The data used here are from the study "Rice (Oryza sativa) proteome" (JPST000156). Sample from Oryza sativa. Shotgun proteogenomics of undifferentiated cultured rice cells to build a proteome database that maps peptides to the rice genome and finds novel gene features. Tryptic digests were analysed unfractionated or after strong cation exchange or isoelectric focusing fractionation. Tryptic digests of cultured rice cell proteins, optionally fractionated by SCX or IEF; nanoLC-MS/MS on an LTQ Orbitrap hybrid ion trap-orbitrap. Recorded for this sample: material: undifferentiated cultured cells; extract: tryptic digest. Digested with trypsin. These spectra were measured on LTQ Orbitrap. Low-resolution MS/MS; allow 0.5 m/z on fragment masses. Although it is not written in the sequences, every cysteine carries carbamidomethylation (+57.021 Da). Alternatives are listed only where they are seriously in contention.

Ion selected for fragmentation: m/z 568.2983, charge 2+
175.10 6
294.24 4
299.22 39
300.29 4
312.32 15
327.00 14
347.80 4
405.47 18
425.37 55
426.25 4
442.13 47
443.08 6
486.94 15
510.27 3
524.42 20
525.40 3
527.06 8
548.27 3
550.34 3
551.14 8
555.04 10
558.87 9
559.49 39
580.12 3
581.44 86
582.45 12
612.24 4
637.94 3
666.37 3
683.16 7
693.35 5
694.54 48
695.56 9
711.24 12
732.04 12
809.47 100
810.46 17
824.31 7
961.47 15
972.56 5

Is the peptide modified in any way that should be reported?
No, there is none to report.

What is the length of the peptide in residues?
The peptide has 9 residues.

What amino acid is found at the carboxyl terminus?
Arginine, i.e. R.

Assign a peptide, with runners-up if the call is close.
YYDLGVLHR
Confidence in the match: 99%

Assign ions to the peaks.
y1 175.10, y2-H2O 294.24, a2 299.22, y2 312.32, b2 327.00, y6^2 347.80, y7^2 405.47, y3 425.37, y3 isotope 426.25, b3 442.13, b3 isotope 443.08, y8^2 486.94, y4 524.42, y4 isotope 525.40, b4 555.04, parent-H2O^2 559.49, y5 581.44, y5 isotope 582.45, b5 612.24, b6-H2O 693.35, y6 694.54, y6 isotope 695.56, b6 711.24, y7 809.47, y7 isotope 810.46, b7 824.31, b8 961.47, y8 972.56

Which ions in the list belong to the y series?
y1, y2, y3, y4, y5, y6, y7 and y8.

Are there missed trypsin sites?
It has none.

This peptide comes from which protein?
Isocitrate dehydrogenase [NADP] (Os01g0654500, A0A8J8XY43), residues 43 to 51.

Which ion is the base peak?
Identity of m/z 809.47: y7 - the last 7 residues (DLGVLHR), charge 1+.